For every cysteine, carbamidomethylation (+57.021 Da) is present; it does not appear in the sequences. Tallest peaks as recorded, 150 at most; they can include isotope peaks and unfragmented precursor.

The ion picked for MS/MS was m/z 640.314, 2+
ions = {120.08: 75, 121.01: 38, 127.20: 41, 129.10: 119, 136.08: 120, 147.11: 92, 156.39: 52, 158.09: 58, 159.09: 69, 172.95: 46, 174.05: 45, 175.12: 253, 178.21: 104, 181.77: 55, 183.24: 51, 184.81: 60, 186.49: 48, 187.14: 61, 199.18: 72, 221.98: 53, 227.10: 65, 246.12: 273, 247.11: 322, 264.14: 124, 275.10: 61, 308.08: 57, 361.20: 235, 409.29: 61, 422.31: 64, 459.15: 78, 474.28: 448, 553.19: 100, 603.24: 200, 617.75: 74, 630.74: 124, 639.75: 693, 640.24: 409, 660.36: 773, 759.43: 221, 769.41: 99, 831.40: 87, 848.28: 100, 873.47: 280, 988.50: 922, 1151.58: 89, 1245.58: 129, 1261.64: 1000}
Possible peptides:
1. QYDNVWLWR, 0.99
Mods: none
Chemical formula: C61H82N16O15
Matched intensity: 45%
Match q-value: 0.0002
Measured neutral mass: 1278.613 Da
Annotated peaks: 988.50 -> y7+; 660.36 -> y4+; 474.28 -> y3+; 873.47 -> y6+; 175.12 -> y1+; 361.20 -> y2+; 759.43 -> y5+; 603.24 -> b5-NH3+; 264.14 -> a2+; 136.08 -> imm(Y); 1151.58 -> y8+; 159.09 -> imm(W); 275.10 -> b2-NH3+; 158.09 -> y1-NH3+

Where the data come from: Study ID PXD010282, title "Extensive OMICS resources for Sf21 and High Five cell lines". The study's record names Spodoptera frugiperda and Trichoplusia ni. Conditions of this sample: strain: High Five; material: cells; extract: tryptic peptides, high pH reversed-phase prefractionated; method: MaxQuant Andromeda peak list, HCD FTMS. Proteolysis was carried out with trypsin. Note that fragments of known charge are reported as if singly charged.